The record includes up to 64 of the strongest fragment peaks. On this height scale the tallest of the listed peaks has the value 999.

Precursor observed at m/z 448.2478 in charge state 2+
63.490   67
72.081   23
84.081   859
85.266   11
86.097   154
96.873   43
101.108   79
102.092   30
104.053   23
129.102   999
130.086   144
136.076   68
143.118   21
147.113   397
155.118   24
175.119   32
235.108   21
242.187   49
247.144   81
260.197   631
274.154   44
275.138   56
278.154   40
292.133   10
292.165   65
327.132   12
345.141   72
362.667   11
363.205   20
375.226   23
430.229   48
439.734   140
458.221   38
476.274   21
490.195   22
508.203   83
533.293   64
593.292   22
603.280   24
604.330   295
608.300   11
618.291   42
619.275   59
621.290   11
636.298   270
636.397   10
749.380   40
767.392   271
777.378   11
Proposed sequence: KYAGTDIK
Match confidence: 0.99
Modified residues: none; Intensity explained: 88%; Bond coverage: 7 of 7; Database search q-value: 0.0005; Cleavage: one end was not made by the enzyme; Stretches of unproven order: none
Peak labels: 147.113: y1, 260.197: y2, 375.226: y3, 476.274: y4, 533.293: y5, 604.330: y6, 767.392: y7, 292.165: b2, 363.205: b3, 636.298: b6, 749.380: b7, 129.102: y1-H2O, 130.086: y1-NH3, 242.187: y2-H2O, 274.154: b2-H2O, 275.138: b2-NH3, 618.291: b6-H2O, 619.275: b6-NH3, 101.108: a1, 608.300: a6, 439.734: prec-NH3(2+), 235.108: internal YA, 345.141: internal AGTD, 84.081: imm(K-NH3), 86.097: imm(L/I), 136.076: imm(Y)

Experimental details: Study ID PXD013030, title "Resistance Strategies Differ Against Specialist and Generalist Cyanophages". Sample conditions: organism: Synechococcus; treatment: cyanophage infection. The protease used was trypsin. MS2 spectra: HCD, acquired on Q Exactive.